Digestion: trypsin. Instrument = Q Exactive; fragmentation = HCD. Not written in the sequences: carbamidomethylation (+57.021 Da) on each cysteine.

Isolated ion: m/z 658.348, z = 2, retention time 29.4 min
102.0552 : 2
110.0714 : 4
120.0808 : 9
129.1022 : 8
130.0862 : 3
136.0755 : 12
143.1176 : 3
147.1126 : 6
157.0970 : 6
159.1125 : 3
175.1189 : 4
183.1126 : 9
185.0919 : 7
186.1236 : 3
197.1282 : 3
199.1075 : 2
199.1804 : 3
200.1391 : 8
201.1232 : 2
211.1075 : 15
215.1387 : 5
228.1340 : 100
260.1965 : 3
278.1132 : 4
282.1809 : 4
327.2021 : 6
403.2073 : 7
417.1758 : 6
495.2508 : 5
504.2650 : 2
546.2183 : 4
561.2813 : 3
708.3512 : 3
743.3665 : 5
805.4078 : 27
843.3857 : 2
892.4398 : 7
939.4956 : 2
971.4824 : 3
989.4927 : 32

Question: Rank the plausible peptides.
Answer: LNVPSPDFGELK
Confidence in the match: 0.99

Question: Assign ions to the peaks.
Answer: 102.0552 (Imm-E) | 120.0808 (Imm-F) | 129.1022 (y1-18) | 130.0862 (y1-17) | 147.1126 (y1) | 157.0970 (internal-PS-28) | 185.0919 (internal-PS) | 197.1282 (internal-VP) | 200.1391 (a2) | 211.1075 (b2-17) | 228.1340 (b2) | 260.1965 (y2) | 327.2021 (b3) | 403.2073 (y7^2+) | 417.1758 (internal-PDFG) | 495.2508 (y9^2+) | 546.2183 (internal-PDFGE) | 708.3512 (y6) | 805.4078 (y7) | 892.4398 (y8) | 971.4824 (y9-18) | 989.4927 (y9)

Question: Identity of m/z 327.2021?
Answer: The peak at m/z 327.2021 belongs to b3, i.e. the first 3 residues (LNV), charge 1+.